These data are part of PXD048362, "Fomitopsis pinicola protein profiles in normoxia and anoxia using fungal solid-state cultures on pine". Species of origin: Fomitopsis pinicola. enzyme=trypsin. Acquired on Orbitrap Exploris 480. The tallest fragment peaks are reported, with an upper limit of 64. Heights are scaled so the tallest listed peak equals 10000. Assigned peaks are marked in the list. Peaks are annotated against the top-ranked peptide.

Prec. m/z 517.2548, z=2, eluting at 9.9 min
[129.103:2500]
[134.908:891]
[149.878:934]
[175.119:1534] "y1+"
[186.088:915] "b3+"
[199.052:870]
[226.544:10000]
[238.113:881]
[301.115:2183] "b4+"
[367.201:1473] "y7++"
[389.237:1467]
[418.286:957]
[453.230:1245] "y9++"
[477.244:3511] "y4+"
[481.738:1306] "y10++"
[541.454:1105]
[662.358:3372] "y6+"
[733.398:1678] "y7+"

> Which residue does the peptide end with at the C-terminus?
R (arginine).

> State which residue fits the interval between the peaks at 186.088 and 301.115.
A residue mass of 115.027, that of aspartate (D), matches the observed gap of 115.027.

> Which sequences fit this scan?
AGGDAGKSQSR - almost certain

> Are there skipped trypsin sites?
1 in total, after K7.

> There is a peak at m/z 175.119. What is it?
The m/z 175.119 peak is y1+, meaning the last residue (R), charge 1+.

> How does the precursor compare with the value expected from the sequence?
A theoretical m/z of 517.2547 puts the error at +0.2 ppm.

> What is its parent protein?
Histone H2A (FOMPIDRAFT_1030002, S8E9L3, Fomitopsis schrenkii), residues 17 to 27.